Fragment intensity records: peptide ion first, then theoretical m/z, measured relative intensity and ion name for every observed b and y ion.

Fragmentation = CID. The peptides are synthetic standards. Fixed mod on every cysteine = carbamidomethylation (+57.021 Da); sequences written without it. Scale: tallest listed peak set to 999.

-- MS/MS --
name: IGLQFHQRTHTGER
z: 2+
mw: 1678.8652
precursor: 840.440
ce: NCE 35
       m/z  abundance        Ion
   284.197         20        b3+
   304.162         21        y2+
   361.183        107        y3+
   412.255         51        b4+
   428.723         54       y7++
   462.231        193        y4+
   492.752          4       y8++
   541.299         50       b9++
   559.324         79        b5+
   561.282        231       y9++
   599.290        550        y5+
   609.828         86      b10++
   634.816         78      y10++
   660.352        228      b11++
   688.863        132      b12++
   696.383        394        b6+
   698.845         92      y11++
   700.337        695        y6+
   753.384        723      b13++
   755.387        214      y12++
   783.898        182      y13++
   824.441        540        b7+
   856.438         15        y7+
   980.542        412        b8+
   984.497         63        y8+
  1081.590        200        b9+
  1121.556         58        y9+
  1218.649        308       b10+
  1319.697         19       b11+
  1376.718         28       b12+
  1396.683         16       y11+
  1505.761        999       b13+

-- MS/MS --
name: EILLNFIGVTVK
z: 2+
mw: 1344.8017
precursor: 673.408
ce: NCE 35
       m/z  abundance        Ion
   243.134        152        b2+
   246.181         57        y2+
   347.229        585        y3+
   356.218        149        b3+
   382.239          5       y7++
   439.261          7       y8++
   446.297        122        y4+
   469.302        124        b4+
   495.803         60       y9++
   503.319        656        y5+
   552.345        456      y10++
   583.345         74        b5+
   608.887         17      y11++
   616.403        386        y6+
   730.413        103        b6+
   763.471        437        y7+
   843.497        158        b7+
   877.514        999        y8+
   900.519         32        b8+
   990.598        348        y9+
   999.587        243        b9+
  1100.635         66       b10+
  1103.682        392       y10+
  1199.703         22       b11+
  1216.766          7       y11+

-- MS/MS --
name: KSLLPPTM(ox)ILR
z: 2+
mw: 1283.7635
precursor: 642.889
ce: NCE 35
       m/z  abundance        Ion
   216.134         24        b2+
   270.181          5       b5++
   288.203          4        y2+
   325.189          4       y5++
   329.218         30        b3+
   369.231          7       b7++
   373.715          9       y6++
   401.287          9        y3+
   422.241         82       y7++
   442.302        288        b4+
   478.784         17       y8++
   499.291         12       b9++
   535.326         10       y9++
   539.355         17        b5+
   548.323          9        y4+
   636.408          7        b6+
   649.370          6        y5+
   737.456          5        b7+
   746.423         38        y6+
   843.476        999        y7+
   884.491         14        b8+
   956.560         65        y8+
   997.575          4        b9+
  1069.644         37        y9+
  1110.659         45       b10+
  1156.676         99       y10+

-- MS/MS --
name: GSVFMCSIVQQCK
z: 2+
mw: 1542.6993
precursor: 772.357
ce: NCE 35
       m/z  abundance        Ion
   244.129         22        b3+
   307.143         77        y2+
   388.210          8       y6++
   391.198         26        b4+
   431.726         12       y7++
   435.202        164        y3+
   522.238         68        b5+
   563.261        343        y4+
   577.262         29       y9++
   650.796        186      y10++
   662.329        387        y5+
   682.269         79        b6+
   700.330        105      y11++
   743.846        999      y12++
   775.413          1        y6+
   862.445        220        y7+
   882.385         96        b8+
   981.453        175        b9+
  1022.476        325        y8+
  1109.512        158       b10+
  1153.516        224        y9+
  1237.570        105       b11+
  1300.585         77       y10+
  1397.601         92       b12+
  1399.653          9       y11+

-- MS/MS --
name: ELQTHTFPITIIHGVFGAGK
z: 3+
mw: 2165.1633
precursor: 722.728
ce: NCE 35
       m/z  abundance        Ion
   204.134          3        y2+
   240.134         21       y5++
   243.134          9        b2+
   275.171         12        y3+
   305.153          2       b5++
   318.179          4       y7++
   332.193         55        y4+
   371.193        136        b3+
   386.709        407       y8++
   429.211          4       b7++
   443.251        123       y9++
   472.240         26        b4+
   477.738         33       b8++
   479.261        114        y5+
   499.793         58      y10++
   534.280        999       b9++
   550.317        195      y11++
   578.330         69        y6+
   584.803        130      b10++
   609.299        111        b5+
   635.351        810        y7+
   641.346         46      b11++
   655.385        318      y13++
   697.888         41      b12++
   728.919         15      y14++
   766.417        315      b13++
   772.410        903        y8+
   779.443        434      y15++
   794.928         61      b14++
   844.462         95      b15++
   847.972        384      y16++
   857.415        139        b7+
   885.494        300        y9+
   898.496        303      y17++
   917.996         68      b16++
   954.468        107        b8+
   962.526         69      y18++
   982.025        130      b18++
   998.578         84       y10+
  1010.536        153      b19++
  1067.552         68        b9+
  1099.626        135       y11+
  1168.600         57       b10+
  1212.710          9       y12+
  1281.684         74       b11+
  1309.763         36       y13+
  1394.768         90       b12+
  1456.831         13       y14+
  1557.879          5       y15+

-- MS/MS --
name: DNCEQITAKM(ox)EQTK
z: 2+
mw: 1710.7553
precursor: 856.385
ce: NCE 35
       m/z  abundance        Ion
   248.160         18        y2+
   376.219         35        y3+
   390.108         46        b3+
   426.218          1       y7++
   476.742          2       y8++
   505.262         65        y4+
   519.150         56        b4+
   533.284         15       y9++
   597.313         32      y10++
   604.258         11      b10++
   647.209        104        b5+
   652.297        211        y5+
   661.835         52      y11++
   668.779         17      b11++
   732.808         41      b12++
   741.850        218      y12++
   760.293        162        b6+
   780.392        199        y6+
   783.332         48      b13++
   798.871        999      y13++
   851.429          4        y7+
   861.341         21        b7+
   932.378         68        b8+
   952.477        598        y8+
  1060.473         11        b9+
  1065.561        237        y9+
  1193.620        114       y10+
  1207.508         35       b10+
  1322.662         50       y11+
  1336.551         82       b11+
  1464.609         65       b12+
  1482.693          6       y12+
  1565.657         21       b13+

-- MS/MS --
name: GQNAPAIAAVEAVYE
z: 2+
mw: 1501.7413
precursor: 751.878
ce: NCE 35
       m/z  abundance        Ion
   300.130         37        b3+
   311.124        448        y2+
   371.167        194        b4+
   410.192         38        y3+
   468.220         23        b5+
   481.229        122        y4+
   539.257         69        b6+
   610.272        450        y5+
   652.341        837        b7+
   709.340        379        y6+
   723.378        569        b8+
   780.377        467        y7+
   794.416        292        b9+
   851.415        999        y8+
   893.484        537       b10+
   964.499        109        y9+
  1022.527        259       b11+
  1035.536         23       y10+
  1093.564         91       b12+
  1132.589        455       y11+
  1192.632        833       b13+
  1203.626         34       y12+
  1317.668          7       y13+
  1355.695         51       b14+

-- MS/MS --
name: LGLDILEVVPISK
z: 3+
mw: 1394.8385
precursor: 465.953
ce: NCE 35
       m/z  abundance        Ion
   147.113         16        y1+
   171.113          9        b2+
   174.118          1       y3++
   222.644        130       y4++
   234.145         10        y2+
   272.179         55       y5++
   284.197         14        b3+
   321.713         85       y6++
   347.229         24        y3+
   386.234        128       y7++
   399.224         34        b4+
   442.776         22       y8++
   444.282        999        y4+
   499.318          5       y9++
   512.308        157        b5+
   543.350        211        y5+
   556.832          5      y10++
   613.374         45      y11++
   625.392        172        b6+
   641.884         59      y12++
   642.419        262        y6+
   754.435        224        b7+
   771.461        141        y7+
   853.503        349        b8+
   952.571         72        b9+